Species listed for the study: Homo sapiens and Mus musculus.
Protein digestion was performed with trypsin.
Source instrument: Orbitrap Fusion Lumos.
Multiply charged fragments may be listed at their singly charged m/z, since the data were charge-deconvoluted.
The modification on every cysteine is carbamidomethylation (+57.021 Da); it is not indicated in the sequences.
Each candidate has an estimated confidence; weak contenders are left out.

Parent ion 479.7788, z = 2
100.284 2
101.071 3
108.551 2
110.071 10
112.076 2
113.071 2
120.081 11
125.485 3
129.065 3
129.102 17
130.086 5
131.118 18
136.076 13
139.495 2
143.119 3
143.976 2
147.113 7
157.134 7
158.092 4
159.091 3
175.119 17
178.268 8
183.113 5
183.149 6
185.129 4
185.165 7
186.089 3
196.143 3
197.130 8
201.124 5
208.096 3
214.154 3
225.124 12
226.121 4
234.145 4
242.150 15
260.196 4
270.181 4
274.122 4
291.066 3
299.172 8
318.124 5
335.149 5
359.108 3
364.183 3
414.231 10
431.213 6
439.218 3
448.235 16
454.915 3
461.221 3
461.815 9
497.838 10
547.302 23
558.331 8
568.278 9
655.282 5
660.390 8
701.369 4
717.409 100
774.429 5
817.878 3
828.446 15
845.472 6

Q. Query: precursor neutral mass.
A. The value is 957.543 Da, the product of (m/z − 1.00728) and 2.

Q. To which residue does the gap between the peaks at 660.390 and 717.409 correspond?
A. With a residue mass of 57.021, glycine (G) matches the gap of 57.019.

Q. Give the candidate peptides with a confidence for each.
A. LQGLVLCR
Match probability: 0.99

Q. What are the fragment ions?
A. 101.07 immonium Q; 158.09 y1-NH3; 175.12 y1; 186.09 internal QG; 214.15 a2; 225.12 b2-NH3; 242.15 b2; 270.18 internal GLV; 274.12 internal LC; 299.17 b3; 318.12 y2-NH3; 335.15 y2; 431.21 y3-NH3; 448.24 y3; 547.30 y4; 660.39 y5; 717.41 y6; 828.45 y7-NH3; 845.47 y7

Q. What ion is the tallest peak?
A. It is y6 at m/z 717.409: the last 6 residues (GLVLCR), charge 1+.

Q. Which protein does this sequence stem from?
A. Midasin (Mdn1, A2ANY6, Mus musculus), residues 3126 to 3133.

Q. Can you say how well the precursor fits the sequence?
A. Taking 479.7788 as the calculated m/z, the error equals +0.1 ppm.

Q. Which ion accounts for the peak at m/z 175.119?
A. That peak, m/z 175.119, is y1: the last residue (R), charge 1+.